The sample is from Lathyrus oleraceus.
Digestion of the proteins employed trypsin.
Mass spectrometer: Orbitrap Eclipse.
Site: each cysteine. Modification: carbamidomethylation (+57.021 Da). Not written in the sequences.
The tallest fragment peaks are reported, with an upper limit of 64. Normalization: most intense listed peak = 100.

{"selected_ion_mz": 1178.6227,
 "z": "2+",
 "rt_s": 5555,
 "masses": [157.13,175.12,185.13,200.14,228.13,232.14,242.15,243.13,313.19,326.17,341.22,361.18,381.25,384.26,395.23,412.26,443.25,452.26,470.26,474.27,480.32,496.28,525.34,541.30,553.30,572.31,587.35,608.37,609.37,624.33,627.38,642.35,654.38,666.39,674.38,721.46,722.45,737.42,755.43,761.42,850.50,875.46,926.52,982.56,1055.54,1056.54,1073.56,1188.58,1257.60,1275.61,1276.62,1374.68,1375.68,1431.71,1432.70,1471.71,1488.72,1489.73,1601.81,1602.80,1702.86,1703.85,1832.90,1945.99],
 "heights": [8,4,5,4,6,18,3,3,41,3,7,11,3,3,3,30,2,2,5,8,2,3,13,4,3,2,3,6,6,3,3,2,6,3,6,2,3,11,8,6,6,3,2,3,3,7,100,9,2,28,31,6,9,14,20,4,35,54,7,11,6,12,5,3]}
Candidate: AIQVLETLGGVSDPTNSSLIEGR
Match confidence: secure
Chemical formula: C100H170N28O37 | Precursor error: +1.1 ppm | Intensity explained: 91% | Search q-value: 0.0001 | Source protein: Plastid-lipid-associated protein 12 (KIW84_066462, A0A9D5A8M4) | Residues: 74-96
Peak annotations:
- y1, 175.12
- y2, 232.14
- y3, 361.18
- y4, 474.27
- y5, 587.35
- y6, 674.38
- y7, 761.42
- y8, 875.46
- y10, 1073.56
- y11, 1188.58
- y12, 1275.61
- y13, 1374.68
- y14, 1431.71
- y15, 1488.72
- y16, 1601.81
- y17, 1702.86
- b2, 185.13
- b3, 313.19
- b4, 412.26
- b5, 525.34
- b6, 654.38
- b7, 755.43
- b10, 982.56
- y10-H2O, 1055.54
- y10-NH3, 1056.54
- y12-H2O, 1257.60
- y15-NH3, 1471.71
- b4-NH3, 395.23
- b7-H2O, 737.42
- b8-H2O, 850.50
- a2, 157.13
- a4, 384.26
- int. QV-CO, 200.14
- int. QV, 228.13
- int. IQ, 242.15
- int. LE, 243.13
- int. IQV, 341.22
- int. VLET, 443.25
- int. QVLE, 470.26
- y12 13C, 1276.62
- y13 13C, 1375.68
- y14 13C, 1432.70
- y15 13C, 1489.73
- y16 13C, 1602.80
- y17 13C, 1703.85